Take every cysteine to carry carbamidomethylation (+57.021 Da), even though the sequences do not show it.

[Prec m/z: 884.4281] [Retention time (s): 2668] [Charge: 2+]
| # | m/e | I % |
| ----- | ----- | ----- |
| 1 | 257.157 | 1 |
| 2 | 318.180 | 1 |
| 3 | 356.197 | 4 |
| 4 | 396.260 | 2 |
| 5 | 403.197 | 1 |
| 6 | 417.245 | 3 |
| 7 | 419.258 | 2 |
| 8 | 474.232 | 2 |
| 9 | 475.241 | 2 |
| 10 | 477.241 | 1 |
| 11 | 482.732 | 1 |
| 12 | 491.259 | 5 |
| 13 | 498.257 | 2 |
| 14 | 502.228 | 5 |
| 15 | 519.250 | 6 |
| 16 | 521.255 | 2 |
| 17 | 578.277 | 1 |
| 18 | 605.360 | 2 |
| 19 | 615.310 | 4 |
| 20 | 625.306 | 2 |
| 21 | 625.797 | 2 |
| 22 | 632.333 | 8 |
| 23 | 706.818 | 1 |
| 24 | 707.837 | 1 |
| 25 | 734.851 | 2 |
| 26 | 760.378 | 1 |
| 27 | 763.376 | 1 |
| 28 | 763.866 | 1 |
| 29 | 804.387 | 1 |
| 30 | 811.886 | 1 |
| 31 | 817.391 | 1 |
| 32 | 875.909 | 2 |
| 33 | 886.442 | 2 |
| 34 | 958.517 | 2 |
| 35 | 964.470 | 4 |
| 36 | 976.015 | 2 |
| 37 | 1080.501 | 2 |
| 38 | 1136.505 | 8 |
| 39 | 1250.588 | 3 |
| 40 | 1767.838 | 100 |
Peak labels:
m/z 760.378: y6
m/z 817.391: y7 +G
m/z 964.470: y8 +F
m/z 482.732: y8^2
m/z 1136.505: y10 +GD
m/z 625.306: y11^2 +I
m/z 706.818: y12^2 +Y
m/z 763.376: y13^2 +I
m/z 356.197: b4
m/z 519.250: b5 +Y
m/z 632.333: b6 +I
m/z 804.387: b8 +GD
m/z 811.886: y14-17^2
m/z 502.228: b5-17
m/z 615.310: b6-17
m/z 491.259: a5
m/z 875.909: precursor-17^2
m/z 1767.838: precursor
Matches:
- AGNIYIGDFGNNDNKR	strong
PTMs: none
Formula: C75H114N24O26
Mass error: +4.5 ppm
Precursor neutral mass: 1766.842 Da
Residues whose order the peaks leave open: A1-N3, G7-D8, N11-R16

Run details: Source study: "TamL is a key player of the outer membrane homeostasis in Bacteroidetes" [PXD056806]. Organism of origin: Flavobacterium johnsoniae. Proteins were digested with trypsin. The data come from timsTOF Pro.